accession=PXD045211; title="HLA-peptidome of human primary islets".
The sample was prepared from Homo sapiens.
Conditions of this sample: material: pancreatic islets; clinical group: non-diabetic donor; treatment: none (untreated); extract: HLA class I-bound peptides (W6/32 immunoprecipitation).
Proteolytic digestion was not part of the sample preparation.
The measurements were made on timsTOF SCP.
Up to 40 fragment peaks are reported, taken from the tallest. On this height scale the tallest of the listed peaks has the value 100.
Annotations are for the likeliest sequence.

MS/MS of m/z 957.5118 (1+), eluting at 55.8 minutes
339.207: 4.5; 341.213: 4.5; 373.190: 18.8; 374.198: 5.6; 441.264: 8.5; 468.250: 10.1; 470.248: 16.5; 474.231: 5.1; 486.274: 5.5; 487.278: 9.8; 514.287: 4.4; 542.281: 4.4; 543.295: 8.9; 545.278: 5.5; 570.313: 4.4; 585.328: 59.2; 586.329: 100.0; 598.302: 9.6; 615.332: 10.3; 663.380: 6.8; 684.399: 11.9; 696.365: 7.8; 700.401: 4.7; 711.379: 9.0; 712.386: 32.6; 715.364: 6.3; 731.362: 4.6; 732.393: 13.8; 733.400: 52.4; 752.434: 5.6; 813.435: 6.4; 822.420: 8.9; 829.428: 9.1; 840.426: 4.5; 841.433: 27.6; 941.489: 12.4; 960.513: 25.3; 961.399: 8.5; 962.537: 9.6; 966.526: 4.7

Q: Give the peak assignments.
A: y6 (585.328), y7 (732.393), b3 (373.190), b4 (470.248), b6 (598.302), b7 (711.379), b8 (840.426), b8-H2O (822.420), a6 (570.313), PAGL internal (339.207), PAGLE internal (468.250), b3 iso1 (374.198)

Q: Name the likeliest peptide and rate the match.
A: PQFPAGLEV [99%]

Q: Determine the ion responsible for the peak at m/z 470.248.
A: The ion b4 accounts for m/z 470.248: the first 4 residues (PQFP), charge 1+.

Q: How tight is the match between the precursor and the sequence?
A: Theory gives m/z 957.5040; the error is then +8.1 ppm.

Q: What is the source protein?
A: Huntingtin-interacting protein 1-related protein (HIP1R, O75146), residues 148 to 156.